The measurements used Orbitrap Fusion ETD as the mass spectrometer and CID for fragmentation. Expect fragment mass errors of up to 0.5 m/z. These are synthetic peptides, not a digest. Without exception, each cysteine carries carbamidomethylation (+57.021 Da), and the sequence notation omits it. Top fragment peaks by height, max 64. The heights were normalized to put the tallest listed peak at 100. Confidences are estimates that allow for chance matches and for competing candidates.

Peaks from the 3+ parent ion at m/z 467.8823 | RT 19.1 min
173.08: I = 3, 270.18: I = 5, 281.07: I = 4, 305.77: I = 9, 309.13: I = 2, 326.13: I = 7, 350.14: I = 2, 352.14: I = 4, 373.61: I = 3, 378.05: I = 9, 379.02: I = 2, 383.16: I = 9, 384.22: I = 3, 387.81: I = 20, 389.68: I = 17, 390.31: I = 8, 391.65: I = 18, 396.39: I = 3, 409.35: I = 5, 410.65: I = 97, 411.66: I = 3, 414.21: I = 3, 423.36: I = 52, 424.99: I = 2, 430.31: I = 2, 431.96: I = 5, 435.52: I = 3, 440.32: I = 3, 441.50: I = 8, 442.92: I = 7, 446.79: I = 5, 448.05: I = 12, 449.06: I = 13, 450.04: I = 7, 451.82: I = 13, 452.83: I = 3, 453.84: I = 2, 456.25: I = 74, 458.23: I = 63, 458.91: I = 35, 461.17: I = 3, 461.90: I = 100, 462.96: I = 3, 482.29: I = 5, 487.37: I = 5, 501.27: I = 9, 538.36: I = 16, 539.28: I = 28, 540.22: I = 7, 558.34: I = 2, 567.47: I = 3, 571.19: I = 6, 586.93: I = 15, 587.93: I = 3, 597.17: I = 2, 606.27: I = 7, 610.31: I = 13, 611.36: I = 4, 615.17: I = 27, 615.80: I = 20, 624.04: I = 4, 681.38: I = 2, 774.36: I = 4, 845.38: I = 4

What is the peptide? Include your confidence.
* GDGPCHPAAGVNIH - confident

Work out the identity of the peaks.
b2 at 173.08, y6 2+ at 305.77, b4-H2O at 309.13, y3 at 383.16, y3 13C at 384.22, b8-H2O 2+ at 387.81, y8 2+ at 389.68, y11 3+ at 391.65, y12 3+ at 410.65, b9-H2O 2+ at 423.36, y13 3+ at 449.06, b10-H2O 2+ at 451.82, y9 2+ at 458.23, p-H2O 3+ at 461.90, y4 at 482.29, b11-H2O 2+ at 501.27, y10 2+ at 538.36, y5 at 539.28, y5 13C at 540.22, y11 2+ at 586.93, y6 at 610.31, y6 13C at 611.36, y7 at 681.38

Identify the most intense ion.
m/z: 461.90 | Ion: p-H2O 3+ | Description: the whole peptide after loss of water